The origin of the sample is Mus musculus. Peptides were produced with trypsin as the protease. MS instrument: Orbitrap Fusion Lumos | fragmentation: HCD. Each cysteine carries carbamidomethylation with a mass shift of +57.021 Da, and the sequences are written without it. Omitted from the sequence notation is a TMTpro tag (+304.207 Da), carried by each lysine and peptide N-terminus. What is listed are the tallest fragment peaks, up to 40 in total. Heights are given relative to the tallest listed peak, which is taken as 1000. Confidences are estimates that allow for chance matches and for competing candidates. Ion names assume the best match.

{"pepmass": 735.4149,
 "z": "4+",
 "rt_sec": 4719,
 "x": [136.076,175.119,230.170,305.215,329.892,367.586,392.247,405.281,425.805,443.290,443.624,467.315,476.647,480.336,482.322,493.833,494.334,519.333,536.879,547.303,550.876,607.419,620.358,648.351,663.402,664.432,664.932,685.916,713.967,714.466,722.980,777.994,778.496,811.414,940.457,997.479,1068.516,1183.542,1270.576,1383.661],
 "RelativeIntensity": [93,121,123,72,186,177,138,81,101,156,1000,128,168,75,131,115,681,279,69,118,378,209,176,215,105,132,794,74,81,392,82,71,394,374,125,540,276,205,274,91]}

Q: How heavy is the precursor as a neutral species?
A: 2937.630 Da, obtained as 4 × (m/z − 1.00728).

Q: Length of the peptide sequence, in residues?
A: It contains 20 residues.

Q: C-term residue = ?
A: R, that is, arginine.

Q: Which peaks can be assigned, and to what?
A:
175.12 y1
547.30 y4
648.35 y5
811.41 y6
940.46 y7
997.48 y8
1068.52 y9
1183.54 y10
1270.58 y11
1383.66 y12
425.81 b2(2+)
494.33 b3(2+)
329.89 b3(3+)
550.88 b4(2+)
367.59 b4(3+)
607.42 b5(2+)
405.28 b5(3+)
664.93 b6(2+)
443.62 b6(3+)
714.47 b7(2+)
476.65 b7(3+)
778.50 b8(2+)
519.33 b8(3+)
136.08 imm. Y
305.22 whole tag

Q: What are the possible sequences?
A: KLHIIDVQLSDAGEYTCVLR
Confidence in the match: 0.99
Other contenders: none found

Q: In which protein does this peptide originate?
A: Titin (Ttn, A2ASS6), residues 12963 to 12982.

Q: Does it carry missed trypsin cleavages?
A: Count: 1. Location: after K1.